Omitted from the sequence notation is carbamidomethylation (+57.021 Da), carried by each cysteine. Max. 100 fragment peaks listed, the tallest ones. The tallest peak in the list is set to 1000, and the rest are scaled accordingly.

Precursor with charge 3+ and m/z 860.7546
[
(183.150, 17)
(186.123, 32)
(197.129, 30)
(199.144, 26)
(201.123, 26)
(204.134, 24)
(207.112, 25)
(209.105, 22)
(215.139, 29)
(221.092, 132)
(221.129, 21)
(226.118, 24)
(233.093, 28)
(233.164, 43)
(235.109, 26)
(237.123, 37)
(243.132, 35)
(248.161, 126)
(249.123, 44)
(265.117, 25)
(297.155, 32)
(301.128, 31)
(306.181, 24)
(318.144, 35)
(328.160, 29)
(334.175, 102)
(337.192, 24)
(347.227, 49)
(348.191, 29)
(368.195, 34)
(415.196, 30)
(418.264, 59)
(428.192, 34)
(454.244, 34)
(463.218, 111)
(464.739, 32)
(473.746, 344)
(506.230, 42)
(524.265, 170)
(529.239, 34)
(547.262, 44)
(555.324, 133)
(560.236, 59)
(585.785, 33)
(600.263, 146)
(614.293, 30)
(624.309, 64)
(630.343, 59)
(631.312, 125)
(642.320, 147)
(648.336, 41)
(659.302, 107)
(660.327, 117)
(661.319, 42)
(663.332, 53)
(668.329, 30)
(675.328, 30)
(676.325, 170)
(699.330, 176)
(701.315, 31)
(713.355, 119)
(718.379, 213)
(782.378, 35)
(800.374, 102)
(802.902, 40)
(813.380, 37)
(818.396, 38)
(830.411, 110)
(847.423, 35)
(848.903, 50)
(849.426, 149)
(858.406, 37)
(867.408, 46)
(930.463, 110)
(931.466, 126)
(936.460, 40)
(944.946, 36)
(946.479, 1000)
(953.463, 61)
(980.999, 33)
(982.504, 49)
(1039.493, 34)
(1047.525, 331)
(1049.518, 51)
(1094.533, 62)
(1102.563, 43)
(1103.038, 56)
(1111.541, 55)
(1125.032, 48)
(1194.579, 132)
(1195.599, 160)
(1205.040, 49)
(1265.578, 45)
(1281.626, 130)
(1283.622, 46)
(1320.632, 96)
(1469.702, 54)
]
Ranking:
- YGIENVK(carb)TYSTSFTPMYHAVTK (confidence 65%)
- (carb)-YGIENVKTYSTSFTPMYHAVTK (confidence 35%)
Source protein: Glutathione reductase, mitochondrial (GSR, P00390) | Residues: 435-456 | Protein's organism: Homo sapiens | Precursor neutral mass: 2579.242 Da
Fragment ions (best match):
| m/z | ion |
|---|---|
| 201.123 | y4-NH3++ |
| 207.112 | internal-SF-CO |
| 209.105 | internal-HA |
| 215.139 | internal-IE-CO |
| 221.092 | b2 |
| 221.129 | internal-FT-CO |
| 235.109 | internal-SF |
| 237.123 | internal-TY-CO |
| 243.132 | internal-IE |
| 248.161 | y2 |
| 249.123 | internal-FT |
| 265.117 | internal-TY |
| 301.128 | internal-YH |
| 306.181 | a3 |
| 334.175 | b3 |
| 347.227 | y3 |
| 418.264 | y4 |
| 463.218 | b4 |
| 464.739 | y8-H2O++ |
| 473.746 | y8++ |
| 524.265 | y9++ |
| 547.262 | b9-H2O++ |
| 555.324 | y5 |
| 560.236 | b5-NH3 |
| 648.336 | a6 |
| 659.302 | b6-NH3 |
| 676.325 | b6 |
| 699.330 | internal-PMYHAV |
| 718.379 | y6 |
| 830.411 | b7-NH3 |
| 847.423 | b7 |
| 849.426 | y7 |
| 858.406 | y15-H2O++ |
| 867.408 | y15++ |
| 930.463 | b8-H2O |
| 931.466 | b8-H2O M+1 |
| 946.479 | y8 |
| 1047.525 | y9 |
| 1111.541 | b9 |
| 1194.579 | y10 |
| 1281.626 | y11 |
| 1469.702 | y13 |

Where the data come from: Organism of origin: Homo sapiens. Cleaved with trypsin. Fragmented using HCD.